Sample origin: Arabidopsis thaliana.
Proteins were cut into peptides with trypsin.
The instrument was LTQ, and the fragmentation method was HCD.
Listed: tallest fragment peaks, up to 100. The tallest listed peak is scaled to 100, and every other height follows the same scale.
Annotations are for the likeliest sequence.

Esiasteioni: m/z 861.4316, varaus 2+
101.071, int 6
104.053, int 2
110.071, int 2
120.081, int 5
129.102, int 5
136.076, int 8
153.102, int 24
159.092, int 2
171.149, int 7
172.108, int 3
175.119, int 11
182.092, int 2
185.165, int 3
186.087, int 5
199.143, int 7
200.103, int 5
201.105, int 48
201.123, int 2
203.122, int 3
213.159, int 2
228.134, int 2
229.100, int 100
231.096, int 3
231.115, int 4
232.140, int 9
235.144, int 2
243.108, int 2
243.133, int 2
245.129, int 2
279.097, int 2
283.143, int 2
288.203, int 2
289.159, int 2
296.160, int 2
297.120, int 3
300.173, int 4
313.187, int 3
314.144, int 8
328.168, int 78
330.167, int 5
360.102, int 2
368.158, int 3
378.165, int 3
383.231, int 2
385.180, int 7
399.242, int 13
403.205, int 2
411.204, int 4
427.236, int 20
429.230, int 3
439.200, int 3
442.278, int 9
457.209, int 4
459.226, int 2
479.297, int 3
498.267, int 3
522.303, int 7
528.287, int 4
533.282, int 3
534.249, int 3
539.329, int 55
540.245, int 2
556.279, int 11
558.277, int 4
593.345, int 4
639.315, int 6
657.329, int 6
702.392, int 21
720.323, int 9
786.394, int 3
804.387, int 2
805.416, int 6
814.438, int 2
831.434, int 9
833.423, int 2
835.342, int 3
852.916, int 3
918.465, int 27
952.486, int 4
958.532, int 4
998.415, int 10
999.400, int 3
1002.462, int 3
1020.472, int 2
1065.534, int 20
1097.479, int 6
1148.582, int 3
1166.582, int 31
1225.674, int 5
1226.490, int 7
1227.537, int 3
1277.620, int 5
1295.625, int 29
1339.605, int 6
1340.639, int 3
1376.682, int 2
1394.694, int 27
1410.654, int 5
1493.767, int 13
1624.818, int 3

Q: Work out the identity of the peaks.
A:
229.100	b2
328.168	b3
539.329	y5
201.105	a2
1166.582	y10
1295.625	y11
918.465	y8
1394.694	y12
702.392	y6
1065.534	y9
427.236	b4
399.242	a4
1493.767	y13
175.119	y1
556.279	b5
232.140	y2
831.434	y7
442.278	y4
136.076	imm. Y
522.303	y5-17
199.143	internal VV
171.149	internal VV-28
639.315	b6-18
657.329	b6
1277.620	y11-18
330.167	internal VET
120.081	imm. F
300.173	a3
528.287	a5
231.115	internal MV
203.122	internal MV-28
378.165	internal ETF
1002.462	b9-18
231.096	internal ET
1148.582	y10-18
852.916	parent-17^2
1376.682	y12-18
104.053	imm. M
459.226	internal MVVE
804.387	b7
1020.472	b9

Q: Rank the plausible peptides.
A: PMVVETFSEYPPLGR [confident]

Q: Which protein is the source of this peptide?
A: Elongation factor 1-alpha 1 (A1, P0DH99), residues 397 to 411; the same sequence is also encoded elsewhere (other genes: 5).

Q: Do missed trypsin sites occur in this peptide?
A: Zero.

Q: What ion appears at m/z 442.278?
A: It is y4 at m/z 442.278: the last 4 residues (PLGR), charge 1+.

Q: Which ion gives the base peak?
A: The ion observed at m/z 229.100 is b2. It represents the first 2 residues (PM), charge 1+.